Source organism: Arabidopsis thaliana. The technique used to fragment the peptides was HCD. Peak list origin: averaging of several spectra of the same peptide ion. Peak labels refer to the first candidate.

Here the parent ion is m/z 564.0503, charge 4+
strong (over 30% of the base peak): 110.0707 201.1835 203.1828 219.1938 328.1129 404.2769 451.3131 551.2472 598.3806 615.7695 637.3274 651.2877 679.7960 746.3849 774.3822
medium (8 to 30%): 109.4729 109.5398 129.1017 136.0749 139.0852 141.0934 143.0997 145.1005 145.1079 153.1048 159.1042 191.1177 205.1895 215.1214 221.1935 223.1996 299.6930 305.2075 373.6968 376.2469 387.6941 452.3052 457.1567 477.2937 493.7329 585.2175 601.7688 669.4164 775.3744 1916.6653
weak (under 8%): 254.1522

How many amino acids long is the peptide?
The peptide is 15 residues long.

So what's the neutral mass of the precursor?
A neutral mass of 2252.172 Da follows from (m/z − 1.00728) × 4.

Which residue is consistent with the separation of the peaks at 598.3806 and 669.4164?
Measured gap 71.0358 versus residue mass 71.0371: a match to alanine (A).

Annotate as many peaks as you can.
451.3131	y1+
598.3806	y2+
299.6930	y2++
669.4164	y3+
376.2469	b1+
477.2937	b2+
637.3274	b3+
774.3822	b4+
387.6941	b4++
493.7329	b6++
551.2472	b7++
615.7695	b8++
651.2877	b9++
679.7960	b10++
746.3849	a4+
328.1129	internal PDD
457.1567	internal PDDE
585.2175	internal PDDEAG
110.0707	immonium H
305.2075	whole tag
775.3744	b4+ isotope

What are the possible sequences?
1. (+304.21)-ATC(+57.02)HPDDEAGLLAFK(+304.21), probability 0.99

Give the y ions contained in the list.
y1, y2 and y3.

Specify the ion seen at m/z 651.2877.
The peak at m/z 651.2877 is assigned to b9++, which represents the first 9 residues (ATCHPDDEA), charge 2+.

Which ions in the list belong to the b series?
b1, b2, b3, b4, b6, b7, b8, b9 and b10.